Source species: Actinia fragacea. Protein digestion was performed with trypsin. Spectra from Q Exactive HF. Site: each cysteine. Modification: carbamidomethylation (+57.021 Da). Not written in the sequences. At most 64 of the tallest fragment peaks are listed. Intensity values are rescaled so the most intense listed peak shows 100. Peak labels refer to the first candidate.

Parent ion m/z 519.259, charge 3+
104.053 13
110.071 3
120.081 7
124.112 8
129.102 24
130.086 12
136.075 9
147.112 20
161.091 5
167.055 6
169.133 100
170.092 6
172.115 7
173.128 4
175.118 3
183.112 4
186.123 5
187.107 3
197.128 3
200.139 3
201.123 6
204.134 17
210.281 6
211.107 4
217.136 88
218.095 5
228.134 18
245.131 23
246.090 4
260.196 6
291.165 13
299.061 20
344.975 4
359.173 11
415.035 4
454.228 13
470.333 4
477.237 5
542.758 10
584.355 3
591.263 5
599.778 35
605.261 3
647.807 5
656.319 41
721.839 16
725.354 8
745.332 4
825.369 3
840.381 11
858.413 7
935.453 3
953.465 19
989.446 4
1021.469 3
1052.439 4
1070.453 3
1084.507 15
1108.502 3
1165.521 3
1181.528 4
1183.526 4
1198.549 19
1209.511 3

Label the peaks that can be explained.
147.112	y1 +K
204.134	y2 +G
291.165	y3 +S
454.228	y4 +Y
725.354	y6 +RD
840.381	y7 +D
953.465	y8 +L
477.237	y8^2+
1084.507	y9 +M
542.758	y9^2+
1198.549	y10 +N
599.778	y10^2+
656.319	y11^2+ +I
721.839	y12^2+ +M
245.131	b2 +LM
129.102	y1-H2O
130.086	y1-NH3
186.123	y2-H2O
187.107	y2-NH3
935.453	y8-H2O
1181.528	y10-NH3
591.263	y10-NH3^2+
647.807	y11-NH3^2+
217.136	a2
200.139	int. IN-CO
218.095	int. NM-CO
228.134	int. IN
246.090	int. NM
359.173	int. MIN
104.053	immonium M
136.075	immonium Y

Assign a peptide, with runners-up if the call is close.
LMINMLDRDYSGK
Reliability: very strong

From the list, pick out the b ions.
b2.

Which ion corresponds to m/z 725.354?
At m/z 725.354 the ion is y6, which denotes the last 6 residues (RDYSGK), charge 1+.

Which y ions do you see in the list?
y1, y2, y3, y4, y6, y7, y8, y9, y10, y11 and y12.

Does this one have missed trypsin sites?
1 left uncut: after R8.